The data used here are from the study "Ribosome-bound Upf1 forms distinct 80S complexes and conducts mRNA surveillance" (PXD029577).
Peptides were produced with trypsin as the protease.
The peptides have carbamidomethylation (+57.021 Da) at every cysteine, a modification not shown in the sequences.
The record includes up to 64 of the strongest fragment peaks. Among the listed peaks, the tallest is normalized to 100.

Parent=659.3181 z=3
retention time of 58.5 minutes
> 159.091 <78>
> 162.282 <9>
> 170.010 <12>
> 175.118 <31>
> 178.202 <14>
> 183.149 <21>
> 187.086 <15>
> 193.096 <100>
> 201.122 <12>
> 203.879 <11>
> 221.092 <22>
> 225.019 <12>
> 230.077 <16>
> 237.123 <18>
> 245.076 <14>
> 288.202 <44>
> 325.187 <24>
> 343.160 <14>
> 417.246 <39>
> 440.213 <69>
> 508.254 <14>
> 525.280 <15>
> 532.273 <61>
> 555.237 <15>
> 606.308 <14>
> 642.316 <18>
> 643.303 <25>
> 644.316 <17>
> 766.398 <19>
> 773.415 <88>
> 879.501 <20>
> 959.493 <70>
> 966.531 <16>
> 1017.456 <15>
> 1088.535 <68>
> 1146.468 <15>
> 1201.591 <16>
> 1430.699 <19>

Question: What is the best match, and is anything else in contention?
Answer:
* GYDPLNDIEWLQDEIR: 99%

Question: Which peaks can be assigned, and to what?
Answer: 159.091 W immonium; 175.118 y1; 193.096 a2; 221.092 b2; 230.077 int(ND); 245.076 int(DE); 288.202 y2; 325.187 int(PLN); 343.160 int(LND); 417.246 y3; 440.213 int(DPLN); 532.273 y4; 642.316 y5-H2O; 643.303 y5-NH3; 773.415 y6; 959.493 y7; 1017.456 b9; 1088.535 y8; 1430.699 y11

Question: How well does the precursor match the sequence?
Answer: The mass error is +0.1 ppm, as the calculated m/z is 659.3181.

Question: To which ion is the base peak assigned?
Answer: m/z 193.096 is identified as a2, representing the first 2 residues (GY), charge 1+, minus CO.

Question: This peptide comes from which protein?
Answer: Uncharacterized GTP-binding protein YGR210C (YGR210C, P42942), residues 130 to 145.